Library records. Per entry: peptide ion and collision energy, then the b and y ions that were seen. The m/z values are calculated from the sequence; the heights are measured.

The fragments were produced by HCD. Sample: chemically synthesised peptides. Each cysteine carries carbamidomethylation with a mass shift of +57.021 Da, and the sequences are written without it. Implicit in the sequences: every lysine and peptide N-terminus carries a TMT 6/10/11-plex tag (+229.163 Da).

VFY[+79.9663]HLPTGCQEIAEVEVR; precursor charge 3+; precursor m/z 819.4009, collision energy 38
175.119/23(y1) 274.187/32(y2) 329.239/16(b1)
403.230/6(y3) 428.701/100(b4++) 476.307/20(b2)
485.243/18(b5++) 502.298/17(y4) 612.804/2(b8++)
631.341/10(y5) 692.820/4(b9++) 702.378/30(y6)
719.337/35(b3) 744.362/8(y13++) 756.849/5(b10++)
815.462/23(y7) 821.370/8(b11++) 856.396/57(b4)
877.912/2(b12++) 944.505/20(y8) 969.480/24(b5)
1072.563/11(y9) 1232.594/6(y10) 1289.615/19(y11)
1390.663/11(y12) 1487.716/24(y13)

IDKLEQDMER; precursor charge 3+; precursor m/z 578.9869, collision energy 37
175.119/52(y1) 304.162/4(y2) 343.254/8(b1)
408.273/12(b3++) 435.202/56(y3) 458.281/27(b2)
464.815/13(b4++) 529.337/25(b5++) 550.229/4(y4)
593.366/10(b6++) 639.340/29(y8++) 650.879/100(b7++)
678.288/10(y5) 696.853/12(y9++) 716.400/12(b8++)
780.921/23(b9++) 807.330/6(y6) 920.414/6(y7)

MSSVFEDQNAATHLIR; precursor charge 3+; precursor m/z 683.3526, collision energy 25
175.119/32(y1) 269.677/7(y4++) 288.203/17(y2)
320.200/10(y5++) 355.719/12(y6++) 361.211/6(b1)
391.238/9(y7++) 401.287/15(y3) 448.259/10(y8++)
512.288/10(y9++) 535.275/17(b3) 538.346/29(y4)
569.802/15(y10++) 634.343/100(b4) 639.394/39(y5)
707.857/6(y12++) 710.431/77(y6) 824.385/8(b13++)
880.927/7(b14++) 895.511/51(y8) 910.454/45(b6)
937.469/13(b15++) 1023.569/11(y9) 1025.481/38(b7)
1138.596/14(y10) 1153.540/14(b8) 1267.583/7(b9)

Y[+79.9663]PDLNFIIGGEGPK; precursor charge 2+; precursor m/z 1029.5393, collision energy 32
376.276/36(y1) 473.200/100(b1) 473.328/38(y2)
530.350/77(y3) 570.253/7(b2) 659.393/15(y4)
685.280/62(b3) 716.414/16(y5) 773.435/88(y6)
798.364/7(b4) 886.520/57(y7) 912.407/21(b5)
999.604/21(y8) 1059.475/23(b6) 1146.672/14(y9)
1172.559/26(b7) 1260.715/10(y10) 1285.643/23(b8)
1342.665/8(b9) 1373.799/31(y11) 1528.729/14(b11)
1585.879/44(y13)

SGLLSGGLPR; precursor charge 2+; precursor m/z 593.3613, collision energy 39
175.119/39(y1) 272.172/35(y2) 317.202/21(b1)
374.224/21(b2) 385.256/4(y3) 442.277/6(y4)
487.308/45(b3) 499.299/10(y5) 586.331/21(y6)
600.392/35(b4) 687.424/15(b5) 699.415/13(y7)
744.445/17(b6) 801.467/100(b7) 812.499/9(y8)
869.520/26(y9) 914.551/34(b8)

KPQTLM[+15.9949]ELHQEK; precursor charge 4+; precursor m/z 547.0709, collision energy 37
294.218/31(b1++) 317.192/4(y3++) 376.276/46(y1)
385.722/47(y4++) 406.773/7(b3++) 442.264/19(y5++)
457.297/20(b4++) 505.318/72(y2) 506.785/1(y6++)
513.839/38(b5++) 518.302/5(b9+++) 560.988/4(b10+++)
580.303/1(y7++) 587.428/12(b1) 604.003/2(b11+++)
633.377/100(y3) 651.878/70(b7++) 687.368/4(y9++)
708.420/27(b8++) 770.436/28(y4) 776.950/2(b9++)
799.924/6(y11++) 883.520/2(y5) 1012.562/2(y6)

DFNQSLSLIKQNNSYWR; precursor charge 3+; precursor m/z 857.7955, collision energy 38
175.119/100(y1) 345.197/87(b1) 361.198/19(y2)
492.266/29(b2) 524.262/10(y3) 606.308/42(b3)
611.294/16(y4) 662.852/23(y8++) 719.394/16(y9++)
725.337/13(y5) 734.367/45(b4) 775.936/13(y10++)
802.974/26(b10++) 819.452/19(y11++) 821.399/48(b5)
839.379/26(y6) 867.004/13(b11++) 875.994/13(y12++)
919.510/16(y13++) 924.025/13(b12++) 934.483/19(b6)
967.438/35(y7) 981.046/16(b13++) 1021.515/35(b7)
1024.562/23(b14++) 1106.094/13(b15++) 1114.095/19(y16++)
1134.599/19(b8) 1199.134/26(b16++) 1247.683/16(b9)
1324.696/23(y8) 1437.780/13(y9) 1637.896/10(y11)

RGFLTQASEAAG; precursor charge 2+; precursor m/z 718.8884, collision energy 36
147.076/9(y2) 218.114/4(y3) 386.271/3(b1)
466.779/32(b6++) 502.298/34(b7++) 545.814/40(b8++)
590.361/2(b3) 610.335/100(b9++) 645.854/40(b10++)
681.372/9(b11++) 703.445/3(b4) 804.493/3(b5)
932.552/5(b6) 1003.589/3(b7) 1090.621/3(b8)
1219.663/5(b9)

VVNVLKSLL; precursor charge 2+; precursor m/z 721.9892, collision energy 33
132.102/2(y1) 329.239/67(b1) 428.307/35(b2)
542.350/21(b3) 556.384/65(b6++) 599.900/69(b7++)
641.418/26(b4) 656.442/100(b8++) 689.476/23(y4)
754.502/22(b5) 802.560/32(y5) 901.628/12(y6)
1015.671/36(y7) 1114.740/50(y8)

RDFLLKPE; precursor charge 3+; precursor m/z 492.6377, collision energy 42
148.060/4(y1) 193.639/9(b1++) 245.113/100(y2)
251.153/64(b2++) 324.687/18(b3++) 381.229/18(b4++)
437.771/14(b5++) 501.298/9(b2) 616.400/13(b6++)
648.367/6(b3) 715.455/7(y4) 761.451/17(b4)
828.539/3(y5) 874.535/17(b5)

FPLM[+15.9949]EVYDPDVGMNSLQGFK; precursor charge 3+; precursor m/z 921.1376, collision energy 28
376.276/51(y1) 411.258/12(y5++) 523.344/22(y2)
580.366/100(y3) 587.375/12(b3) 708.424/86(y4)
761.400/32(y12++) 821.508/22(y5) 863.453/21(b5)
908.540/22(y6) 962.522/34(b6) 1022.583/33(y7)
1125.585/31(b7) 1210.645/29(y9) 1240.612/90(b8)
1452.692/16(b10) 1551.760/22(b11)